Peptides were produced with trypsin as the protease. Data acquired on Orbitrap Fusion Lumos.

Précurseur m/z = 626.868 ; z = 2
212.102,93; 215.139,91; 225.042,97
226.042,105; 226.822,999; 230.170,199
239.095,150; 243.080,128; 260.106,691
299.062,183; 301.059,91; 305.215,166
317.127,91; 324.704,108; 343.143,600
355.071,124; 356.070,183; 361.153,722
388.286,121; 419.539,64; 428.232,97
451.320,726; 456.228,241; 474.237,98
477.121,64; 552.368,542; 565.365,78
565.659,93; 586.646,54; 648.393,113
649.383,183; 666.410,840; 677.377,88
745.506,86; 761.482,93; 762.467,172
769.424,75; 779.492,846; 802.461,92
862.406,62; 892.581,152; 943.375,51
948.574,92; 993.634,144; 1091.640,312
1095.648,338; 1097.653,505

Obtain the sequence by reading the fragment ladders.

With m/z 626.868 and charge 2+, the precursor has a neutral mass of 1251.721 Da.

For the y series, read from the C-terminus and start from water plus a proton (19.018):
y1 451.320: +432.302 = K(+304.21)
y2 552.368: +101.048 = T
y3 666.410: +114.042 = N
y4 779.492: +113.082 = L/I
y5 892.581: +113.089 = L/I
y6 993.634: +101.053 = T
Remainder from the last y ion to MH+: 259.09 = possibly C + R, or M + Q (order not shown)

b ladder, read from the N-terminal end, beginning with a proton (1.007):
b2 260.106: +259.099 = possibly C + R, or M + Q (order not shown)
b3 361.153: +101.047 = T
b4 474.237: +113.084 = L/I

Reading, N- to C-terminus: {259.099}TLLNTK[+304.2071] (unresolved stretches are given as masses). Read L as L or I.

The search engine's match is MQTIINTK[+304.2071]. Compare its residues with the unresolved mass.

259.099 = MQ (calculated 259.099)
Calculated mass 1251.718 Da; observed 1251.721 Da.

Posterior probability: 0.99
Fragment assignments: {"y1": 451.32, "y2": 552.37, "y3": 666.41, "y4": 779.49, "y5": 892.58, "y6": 993.63, "b2": 260.11, "b3": 361.15, "b4": 474.24, "y3-NH3": 649.38, "y4-H2O": 761.48, "y4-NH3": 762.47, "b2-NH3": 243.08, "b3-H2O": 343.14, "b4-H2O": 456.23, "internal TI": 215.14, "intact tag": 305.22}